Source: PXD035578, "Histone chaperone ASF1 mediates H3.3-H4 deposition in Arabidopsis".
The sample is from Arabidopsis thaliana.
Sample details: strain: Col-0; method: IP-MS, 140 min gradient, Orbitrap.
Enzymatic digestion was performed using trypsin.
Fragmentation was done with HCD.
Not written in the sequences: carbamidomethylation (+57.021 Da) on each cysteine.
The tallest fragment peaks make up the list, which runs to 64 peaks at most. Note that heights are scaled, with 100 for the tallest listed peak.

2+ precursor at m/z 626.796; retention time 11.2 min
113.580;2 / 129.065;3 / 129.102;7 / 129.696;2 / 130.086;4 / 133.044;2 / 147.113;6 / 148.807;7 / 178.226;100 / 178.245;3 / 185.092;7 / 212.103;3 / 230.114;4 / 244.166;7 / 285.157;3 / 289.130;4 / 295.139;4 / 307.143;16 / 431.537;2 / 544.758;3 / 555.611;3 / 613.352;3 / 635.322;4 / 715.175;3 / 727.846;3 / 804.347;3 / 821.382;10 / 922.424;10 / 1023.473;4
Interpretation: GATTTGEQTVCK (very high, 99%)
Mods: only the fixed ones; Intensity explained: 34%; Backbone bonds with an ion: 7 of 11; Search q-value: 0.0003; Protein match: Alpha-crystallin domain-containing protein 22.3 (ACD22.3, Q84K79); Residues: 141-152; Species: Arabidopsis thaliana; Neutral mass: 1251.577 Da
Ions assigned:
113.580;2 = none / 129.065;3 = b2 / 129.102;7 = y1-H2O / 129.696;2 = none / 130.086;4 = y1-NH3 / 133.044;2 = immonium C(cam) / 147.113;6 = y1 / 148.807;7 = none / 178.226;100 = none / 178.245;3 = none / 185.092;7 = none / 212.103;3 = b3-H2O / 230.114;4 = b3 / 244.166;7 = none / 285.157;3 = none / 289.130;4 = y2-H2O / 295.139;4 = none / 307.143;16 = y2 / 431.537;2 = none / 544.758;3 = none / 555.611;3 = none / 613.352;3 = none / 635.322;4 = y5 / 715.175;3 = none / 727.846;3 = none / 804.347;3 = y7-NH3 / 821.382;10 = y7 / 922.424;10 = y8 / 1023.473;4 = y9